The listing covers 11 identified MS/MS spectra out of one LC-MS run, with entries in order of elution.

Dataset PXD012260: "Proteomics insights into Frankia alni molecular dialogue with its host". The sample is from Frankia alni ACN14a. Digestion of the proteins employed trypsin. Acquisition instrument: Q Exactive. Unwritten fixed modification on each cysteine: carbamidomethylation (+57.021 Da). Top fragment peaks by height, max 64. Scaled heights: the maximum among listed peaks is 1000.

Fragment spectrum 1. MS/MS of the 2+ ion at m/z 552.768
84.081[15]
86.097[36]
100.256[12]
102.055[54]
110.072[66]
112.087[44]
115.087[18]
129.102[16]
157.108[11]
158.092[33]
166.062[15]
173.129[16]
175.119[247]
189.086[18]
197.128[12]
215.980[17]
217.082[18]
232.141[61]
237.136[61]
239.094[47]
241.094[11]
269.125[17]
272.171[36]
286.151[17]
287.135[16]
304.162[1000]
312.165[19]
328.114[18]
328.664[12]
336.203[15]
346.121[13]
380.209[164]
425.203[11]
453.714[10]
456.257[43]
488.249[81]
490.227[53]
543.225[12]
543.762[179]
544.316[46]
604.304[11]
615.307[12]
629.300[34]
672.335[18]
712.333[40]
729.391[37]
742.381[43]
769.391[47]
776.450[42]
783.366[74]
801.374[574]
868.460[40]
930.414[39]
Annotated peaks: 175.119 y1, 304.162 y2, 490.227 y4, 380.209 y6++, 488.249 y8++, 217.082 b2, 346.121 b3, 615.307 b5, 801.374 b7, 930.414 b8, 157.108 y1-H2O, 158.092 y1-NH3, 286.151 y2-H2O, 287.135 y2-NH3, 629.300 y5-NH3, 742.381 y6-NH3, 328.114 b3-H2O, 783.366 b7-H2O, 102.055 a1, 189.086 a2, 543.762 prec-H2O++, 456.257 int. LRAD, 86.097 imm(L/I), 112.087 imm(R-NH3)
Candidates, best first:
- ESELRADER, 0.99

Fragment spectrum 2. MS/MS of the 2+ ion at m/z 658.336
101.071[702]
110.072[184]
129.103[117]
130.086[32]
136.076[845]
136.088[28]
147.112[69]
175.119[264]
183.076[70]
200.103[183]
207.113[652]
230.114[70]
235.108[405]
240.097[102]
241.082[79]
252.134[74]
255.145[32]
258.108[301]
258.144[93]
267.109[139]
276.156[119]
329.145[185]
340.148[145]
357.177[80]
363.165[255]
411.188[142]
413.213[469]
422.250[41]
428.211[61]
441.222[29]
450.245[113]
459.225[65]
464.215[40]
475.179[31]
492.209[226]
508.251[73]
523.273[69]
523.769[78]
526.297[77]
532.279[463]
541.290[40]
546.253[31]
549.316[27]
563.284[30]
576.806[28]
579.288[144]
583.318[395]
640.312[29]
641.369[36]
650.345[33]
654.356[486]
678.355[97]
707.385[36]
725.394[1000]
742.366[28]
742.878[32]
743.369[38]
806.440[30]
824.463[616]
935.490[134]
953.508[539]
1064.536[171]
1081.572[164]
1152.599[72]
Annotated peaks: 147.112 y1, 276.156 y2, 413.213 y3, 526.297 y4, 583.318 y5, 654.356 y6, 725.394 y7, 824.463 y8, 953.508 y9, 1081.572 y10, 541.290 y10++, 1152.599 y11, 576.806 y11++, 235.108 b2, 363.165 b3, 492.209 b4, 129.103 y1-H2O, 130.086 y1-NH3, 258.144 y2-H2O, 707.385 y7-H2O, 935.490 y9-H2O, 1064.536 y10-NH3, 532.279 y10-H2O++, 475.179 b4-NH3, 207.113 a2, 464.215 a4, 200.103 int. AQ, 230.114 int. QE-CO, 240.097 int. QE-H2O, 258.108 int. QE, 267.109 int. HE, 329.145 int. AQE, 357.177 int. QEV, 428.211 int. AQEV, 101.071 imm(Q), 110.072 imm(H), 136.076 imm(Y)
Candidates, best first:
- YAQEVAAGLHEK, 0.99

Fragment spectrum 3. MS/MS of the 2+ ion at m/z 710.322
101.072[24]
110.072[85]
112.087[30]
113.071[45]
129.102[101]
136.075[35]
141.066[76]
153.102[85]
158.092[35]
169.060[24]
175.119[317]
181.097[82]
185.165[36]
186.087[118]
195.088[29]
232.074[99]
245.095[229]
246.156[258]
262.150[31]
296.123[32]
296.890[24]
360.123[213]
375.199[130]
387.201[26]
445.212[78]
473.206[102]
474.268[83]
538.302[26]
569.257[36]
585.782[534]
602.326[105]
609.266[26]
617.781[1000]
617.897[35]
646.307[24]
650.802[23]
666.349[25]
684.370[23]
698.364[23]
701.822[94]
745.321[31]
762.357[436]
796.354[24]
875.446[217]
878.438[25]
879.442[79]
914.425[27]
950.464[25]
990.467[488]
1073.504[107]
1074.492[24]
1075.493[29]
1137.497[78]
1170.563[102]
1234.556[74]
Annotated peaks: 175.119 y1, 246.156 y2, 375.199 y3, 474.268 y4, 602.326 y5, 762.357 y6, 875.446 y7, 990.467 y8, 1137.497 y9, 569.257 y9++, 1234.556 y10, 617.781 y10++, 186.087 b2, 1073.504 y9-CH4SO, 1170.563 y10-CH4SO, 585.782 y10-CH4SO++, 609.266 y10-NH3++, 169.060 b2-NH3, 158.092 a2, 245.095 int. PM(ox), 360.123 int. PM(ox)D, 473.206 int. PM(ox)DI, 101.072 imm(Q), 112.087 imm(R-NH3)
Candidates, best first:
- ANPM(ox)DICQVEAR, 0.99

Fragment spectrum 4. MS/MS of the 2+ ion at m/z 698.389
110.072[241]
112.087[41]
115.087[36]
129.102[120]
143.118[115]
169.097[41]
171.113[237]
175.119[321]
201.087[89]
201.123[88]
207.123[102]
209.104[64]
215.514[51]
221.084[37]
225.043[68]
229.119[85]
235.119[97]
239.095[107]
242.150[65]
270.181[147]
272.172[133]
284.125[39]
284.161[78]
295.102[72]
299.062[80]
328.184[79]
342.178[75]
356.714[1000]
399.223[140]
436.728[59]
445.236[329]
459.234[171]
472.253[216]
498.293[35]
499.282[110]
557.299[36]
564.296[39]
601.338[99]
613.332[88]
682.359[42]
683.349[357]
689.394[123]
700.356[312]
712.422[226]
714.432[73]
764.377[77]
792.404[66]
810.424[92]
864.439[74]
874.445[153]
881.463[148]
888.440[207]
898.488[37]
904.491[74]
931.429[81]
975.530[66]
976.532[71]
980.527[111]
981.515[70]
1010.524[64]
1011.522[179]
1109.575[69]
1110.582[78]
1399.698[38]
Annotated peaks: 175.119 y1, 272.172 y2, 712.422 y7, 356.714 y7++, 898.488 y9, 499.282 y10++, 613.332 y12++, 171.113 b2, 270.181 b3, 399.223 b4, 498.293 b5, 1011.522 b11, 810.424 y8-NH3, 881.463 y9-NH3, 980.527 y10-NH3, 1109.575 y11-NH3, 143.118 a2, 201.123 int. VE-CO, 229.119 int. VE, 328.184 int. VVE, 112.087 imm(R-NH3), 1110.582 y11-NH3 iso1
Candidates, best first:
- AVVEVADGGGRLPR, 0.99

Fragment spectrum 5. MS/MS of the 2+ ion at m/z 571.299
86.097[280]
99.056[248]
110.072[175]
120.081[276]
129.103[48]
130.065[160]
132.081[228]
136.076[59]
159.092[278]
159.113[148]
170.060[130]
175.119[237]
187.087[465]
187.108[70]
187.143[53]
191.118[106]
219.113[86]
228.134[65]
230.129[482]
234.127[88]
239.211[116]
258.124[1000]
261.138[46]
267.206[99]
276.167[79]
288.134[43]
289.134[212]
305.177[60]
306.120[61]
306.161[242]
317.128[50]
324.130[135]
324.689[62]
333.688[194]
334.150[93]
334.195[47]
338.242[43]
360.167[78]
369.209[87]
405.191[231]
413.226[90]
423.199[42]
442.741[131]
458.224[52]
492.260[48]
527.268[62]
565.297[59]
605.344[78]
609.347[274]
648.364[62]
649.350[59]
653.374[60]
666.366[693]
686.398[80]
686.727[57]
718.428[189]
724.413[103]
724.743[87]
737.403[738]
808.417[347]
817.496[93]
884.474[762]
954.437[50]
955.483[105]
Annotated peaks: 175.119 y1, 276.167 y2, 413.226 y3, 609.347 y5, 305.177 y5++, 666.366 y6, 333.688 y6++, 737.403 y7, 369.209 y7++, 884.474 y8, 442.741 y8++, 258.124 b2, 405.191 b3, 648.364 y6-H2O, 527.268 y9-NH3++, 230.129 a2, 191.118 int. FA-CO, 219.113 int. FA, 110.072 imm(H), 120.081 imm(F), 159.092 imm(W)
Candidates, best first:
- AWFAGPVHTR, 0.99

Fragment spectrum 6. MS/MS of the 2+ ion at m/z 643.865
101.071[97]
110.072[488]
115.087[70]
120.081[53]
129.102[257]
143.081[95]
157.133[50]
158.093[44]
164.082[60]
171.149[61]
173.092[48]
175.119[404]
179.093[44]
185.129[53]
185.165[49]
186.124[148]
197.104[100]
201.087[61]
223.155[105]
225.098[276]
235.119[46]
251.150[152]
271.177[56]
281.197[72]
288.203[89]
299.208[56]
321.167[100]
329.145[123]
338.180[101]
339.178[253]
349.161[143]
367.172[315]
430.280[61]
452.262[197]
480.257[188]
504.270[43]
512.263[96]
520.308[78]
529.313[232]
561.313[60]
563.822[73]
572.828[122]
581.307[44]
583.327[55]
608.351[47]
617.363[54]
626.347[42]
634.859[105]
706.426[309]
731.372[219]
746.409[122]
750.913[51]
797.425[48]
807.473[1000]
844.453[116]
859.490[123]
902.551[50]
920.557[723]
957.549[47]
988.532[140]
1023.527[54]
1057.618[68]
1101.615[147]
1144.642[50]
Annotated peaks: 175.119 y1, 288.203 y2, 706.426 y6, 807.473 y7, 920.557 y8, 1057.618 y9, 529.313 y9++, 1144.642 y10, 572.828 y10++, 608.351 y11++, 143.081 b2, 367.172 b4, 480.257 b5, 581.307 b6, 158.093 y1-NH3, 271.177 y2-NH3, 902.551 y8-H2O, 520.308 y9-H2O++, 563.822 y10-H2O++, 349.161 b4-H2O, 115.087 a2, 339.178 a4, 452.262 a5, 634.859 prec-H2O++, 197.104 int. SH-CO, 223.155 int. HL-CO, 225.098 int. SH, 251.150 int. HL, 338.180 int. SHL, 110.072 imm(H), 120.081 imm(F)
Candidates, best first:
- AASHLTGTFLLR, 0.99
Probable co-eluting peptide: GKLEIELTVER, charge 2, m/z 643.87; its peaks: 186.124 b2, 299.208 b3, 617.363 y5, 746.409 y6, 859.490 y7, 988.532 y8, 1101.615 y9

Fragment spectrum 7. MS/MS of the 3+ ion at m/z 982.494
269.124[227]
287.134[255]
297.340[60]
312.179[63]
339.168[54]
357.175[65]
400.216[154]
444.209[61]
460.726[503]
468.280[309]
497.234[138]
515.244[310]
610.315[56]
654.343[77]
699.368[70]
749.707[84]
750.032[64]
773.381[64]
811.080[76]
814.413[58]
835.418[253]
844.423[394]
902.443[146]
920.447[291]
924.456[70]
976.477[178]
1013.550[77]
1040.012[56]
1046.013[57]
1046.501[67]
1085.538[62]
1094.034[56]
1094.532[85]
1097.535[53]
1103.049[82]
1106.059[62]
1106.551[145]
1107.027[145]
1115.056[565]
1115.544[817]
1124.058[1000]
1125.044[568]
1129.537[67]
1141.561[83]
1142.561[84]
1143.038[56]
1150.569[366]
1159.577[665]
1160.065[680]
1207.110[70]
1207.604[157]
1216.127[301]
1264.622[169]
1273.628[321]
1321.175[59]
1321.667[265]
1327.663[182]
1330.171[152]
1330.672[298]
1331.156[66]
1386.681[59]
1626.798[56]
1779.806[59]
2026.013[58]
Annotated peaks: 312.179 y2, 468.280 y3, 654.343 y5, 920.447 y7, 460.726 y7++, 844.423 y14++, 1040.012 y17++, 1124.058 y19++, 1159.577 y20++, 1216.127 y21++, 1273.628 y22++, 1330.171 y23++, 287.134 b3, 400.216 b4, 515.244 b5, 699.368 b7, 2026.013 b19, 902.443 y7-H2O, 835.418 y14-H2O++, 1115.056 y19-H2O++, 1115.544 y19-NH3++, 1150.569 y20-H2O++, 1207.110 y21-H2O++, 1207.604 y21-NH3++, 1264.622 y22-H2O++, 1321.175 y23-H2O++, 1321.667 y23-NH3++, 269.124 b3-H2O, 497.234 b5-H2O, 610.315 b6-H2O, 357.175 int. QLD, 444.209 int. SQLD, 1330.672 y23++ iso1
Candidates, best first:
- ASQLDIAPAYLDATINRPDHEADRHR, 0.90

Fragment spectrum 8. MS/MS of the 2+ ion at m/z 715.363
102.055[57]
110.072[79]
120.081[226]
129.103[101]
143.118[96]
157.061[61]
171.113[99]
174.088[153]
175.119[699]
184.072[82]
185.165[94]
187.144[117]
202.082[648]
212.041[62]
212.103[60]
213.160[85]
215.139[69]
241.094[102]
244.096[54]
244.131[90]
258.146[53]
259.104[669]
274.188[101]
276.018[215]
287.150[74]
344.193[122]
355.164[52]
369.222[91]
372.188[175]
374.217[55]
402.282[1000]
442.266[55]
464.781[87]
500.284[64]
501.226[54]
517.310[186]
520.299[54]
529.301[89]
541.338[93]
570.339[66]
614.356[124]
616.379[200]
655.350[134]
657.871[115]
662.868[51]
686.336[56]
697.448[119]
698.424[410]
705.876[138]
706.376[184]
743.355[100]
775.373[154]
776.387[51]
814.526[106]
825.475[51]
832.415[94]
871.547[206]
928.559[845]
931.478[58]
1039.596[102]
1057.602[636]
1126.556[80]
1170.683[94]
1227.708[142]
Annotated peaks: 175.119 y1, 655.350 y5, 1126.556 y9, 775.373 b6, 287.150 b2-NH3, 102.055 imm(E), 120.081 imm(F)
Candidates, best first:
- FREVQDVFFSR, 0.90

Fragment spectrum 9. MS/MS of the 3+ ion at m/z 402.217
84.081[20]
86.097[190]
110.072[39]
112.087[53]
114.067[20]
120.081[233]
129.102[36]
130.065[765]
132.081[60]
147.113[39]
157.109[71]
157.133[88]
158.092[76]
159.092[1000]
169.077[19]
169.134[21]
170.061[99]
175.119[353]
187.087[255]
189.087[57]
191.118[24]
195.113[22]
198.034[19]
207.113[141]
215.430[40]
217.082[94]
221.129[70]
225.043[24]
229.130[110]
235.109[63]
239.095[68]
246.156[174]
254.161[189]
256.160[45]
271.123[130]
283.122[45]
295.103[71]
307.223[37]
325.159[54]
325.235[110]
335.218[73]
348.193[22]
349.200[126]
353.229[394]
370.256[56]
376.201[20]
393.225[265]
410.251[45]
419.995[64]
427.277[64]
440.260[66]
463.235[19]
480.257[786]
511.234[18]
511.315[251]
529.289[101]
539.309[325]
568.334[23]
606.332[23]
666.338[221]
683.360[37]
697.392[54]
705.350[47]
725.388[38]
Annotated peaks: 175.119 y1, 246.156 y2, 393.225 y3, 480.257 y4, 666.338 y5, 254.161 b2, 353.229 b3, 539.309 b4, 725.388 b5, 157.109 y1-H2O, 158.092 y1-NH3, 229.130 y2-NH3, 376.201 y3-NH3, 463.235 y4-NH3, 325.159 y5-NH3++, 335.218 b3-H2O, 325.235 a3, 511.315 a4, 697.392 a5, 207.113 int. SF-CO, 235.109 int. SF, 112.087 imm(R-NH3), 120.081 imm(F), 159.092 imm(W)
Candidates, best first:
- RPVWWSFAR, 0.99

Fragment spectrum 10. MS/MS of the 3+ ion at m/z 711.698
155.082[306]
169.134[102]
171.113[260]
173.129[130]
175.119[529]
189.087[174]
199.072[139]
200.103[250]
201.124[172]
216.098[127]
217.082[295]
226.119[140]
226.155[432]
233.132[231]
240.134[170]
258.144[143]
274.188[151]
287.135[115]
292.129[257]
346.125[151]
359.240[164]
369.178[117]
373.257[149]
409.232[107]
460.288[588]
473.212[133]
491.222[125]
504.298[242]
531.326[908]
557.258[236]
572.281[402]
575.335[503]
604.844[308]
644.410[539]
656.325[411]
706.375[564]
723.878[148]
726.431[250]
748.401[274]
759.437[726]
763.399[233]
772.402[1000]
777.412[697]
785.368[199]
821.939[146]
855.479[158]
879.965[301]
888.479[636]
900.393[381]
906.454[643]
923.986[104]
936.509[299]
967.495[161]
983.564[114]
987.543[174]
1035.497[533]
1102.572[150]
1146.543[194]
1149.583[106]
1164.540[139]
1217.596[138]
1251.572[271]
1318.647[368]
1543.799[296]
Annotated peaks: 175.119 y1, 359.240 y3, 460.288 y4, 531.326 y5, 644.410 y6, 759.437 y7, 888.479 y8, 987.543 y9, 1102.572 y10, 1217.596 y11, 1318.647 y12, 723.878 y13++, 1543.799 y14, 772.402 y14++, 821.939 y15++, 923.986 y17++, 967.495 y18++, 200.103 b3, 287.135 b4, 491.222 b6, 1146.543 b12, 763.399 y14-H2O++, 473.212 b6-H2O, 572.281 b7-H2O, 189.087 int. TD-CO, 199.072 int. TD-H2O, 216.098 int. GAS, 217.082 int. TD, 226.155 int. PK, 292.129 int. SGF, 557.258 int. PKTDD, 656.325 int. PKTDDV
Candidates, best first:
- AGASGFVPKTDDVEDLATAIR, 0.99

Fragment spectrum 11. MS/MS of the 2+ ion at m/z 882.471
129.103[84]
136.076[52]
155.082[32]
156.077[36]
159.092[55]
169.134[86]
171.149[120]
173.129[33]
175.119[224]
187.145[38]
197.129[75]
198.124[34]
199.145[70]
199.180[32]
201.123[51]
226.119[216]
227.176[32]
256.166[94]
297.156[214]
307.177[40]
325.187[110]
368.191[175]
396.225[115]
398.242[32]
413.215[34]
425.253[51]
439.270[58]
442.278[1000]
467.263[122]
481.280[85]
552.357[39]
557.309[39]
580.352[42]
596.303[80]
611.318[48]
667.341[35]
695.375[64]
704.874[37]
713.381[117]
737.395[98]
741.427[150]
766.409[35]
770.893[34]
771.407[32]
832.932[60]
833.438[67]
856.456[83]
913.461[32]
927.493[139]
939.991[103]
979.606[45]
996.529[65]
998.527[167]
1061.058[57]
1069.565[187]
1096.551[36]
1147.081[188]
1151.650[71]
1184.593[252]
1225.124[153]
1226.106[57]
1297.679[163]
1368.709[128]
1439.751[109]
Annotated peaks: 175.119 y1, 442.278 y4, 557.309 y5, 741.427 y7, 856.456 y8, 927.493 y9, 998.527 y10, 1069.565 y11, 1184.593 y12, 1297.679 y13, 1368.709 y14, 1439.751 y15, 832.932 y17++, 197.129 b2, 325.187 b3, 396.225 b4, 467.263 b5, 580.352 b6, 695.375 b7, 766.409 b8, 425.253 y4-NH3, 307.177 b3-H2O, 169.134 a2, 439.270 a5, 198.124 int. PQ-CO, 226.119 int. PQ, 256.166 int. AAL, 297.156 int. PQA, 368.191 int. PQAA, 481.280 int. PQAAL, 596.303 int. PQAALD, 833.438 y17++ iso1
Candidates, best first:
- VPQAALDAAADALDPAVR, 0.99